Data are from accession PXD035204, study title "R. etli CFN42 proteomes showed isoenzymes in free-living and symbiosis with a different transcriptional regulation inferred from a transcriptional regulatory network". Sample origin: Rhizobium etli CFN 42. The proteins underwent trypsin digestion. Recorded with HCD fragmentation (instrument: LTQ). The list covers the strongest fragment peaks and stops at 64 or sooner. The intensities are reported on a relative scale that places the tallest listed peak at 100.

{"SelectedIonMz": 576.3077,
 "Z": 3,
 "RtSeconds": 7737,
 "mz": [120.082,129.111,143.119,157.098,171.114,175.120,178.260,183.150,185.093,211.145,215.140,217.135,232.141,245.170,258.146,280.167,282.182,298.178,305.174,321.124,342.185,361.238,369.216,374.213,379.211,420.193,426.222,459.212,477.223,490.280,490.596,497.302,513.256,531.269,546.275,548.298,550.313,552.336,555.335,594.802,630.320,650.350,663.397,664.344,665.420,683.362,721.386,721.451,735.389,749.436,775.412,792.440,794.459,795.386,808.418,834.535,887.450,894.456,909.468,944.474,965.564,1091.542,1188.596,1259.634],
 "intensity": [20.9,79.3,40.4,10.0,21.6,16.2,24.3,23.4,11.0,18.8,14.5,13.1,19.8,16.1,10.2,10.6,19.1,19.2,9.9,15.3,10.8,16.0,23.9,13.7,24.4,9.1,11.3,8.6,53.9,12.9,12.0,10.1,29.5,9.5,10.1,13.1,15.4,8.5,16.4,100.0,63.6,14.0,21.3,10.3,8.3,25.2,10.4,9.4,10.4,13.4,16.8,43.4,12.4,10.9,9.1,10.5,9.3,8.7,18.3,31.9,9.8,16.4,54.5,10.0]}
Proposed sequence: AVSPIAPFGGFGLSGHGR (99%)
Precursor mass error: +3.6 ppm; Explained intensity: 52%; Bonds covered: 12 of 17; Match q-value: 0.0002; Taxon: Rhizobium etli; Neutral mass: 1725.901 Da
Peak labels: 175.120: y(1) +R, 232.141: y(2) +G, 426.222: y(4) +GH, 513.256: y(5) +S, 683.362: y(7) +GL, 342.185: y(7)²⁺, 887.450: y(9) +GF, 944.474: y(10) +G, 1091.542: y(11) +F, 546.275: y(11)²⁺, 1188.596: y(12) +P, 594.802: y(12)²⁺, 1259.634: y(13) +A, 630.320: y(13)²⁺, 735.389: y(15)²⁺ +PI, 490.596: y(15)³⁺, 171.114: b(2) +AV, 258.146: b(3) +S, 143.119: a(2), 157.098: internal SP-CO, 183.150: internal PI-CO, 185.093: internal SP, 211.145: internal PI, 280.167: internal SPI-H2O, 282.182: internal PIA, 298.178: internal SPI, 369.216: internal SPIA, 120.082: F immonium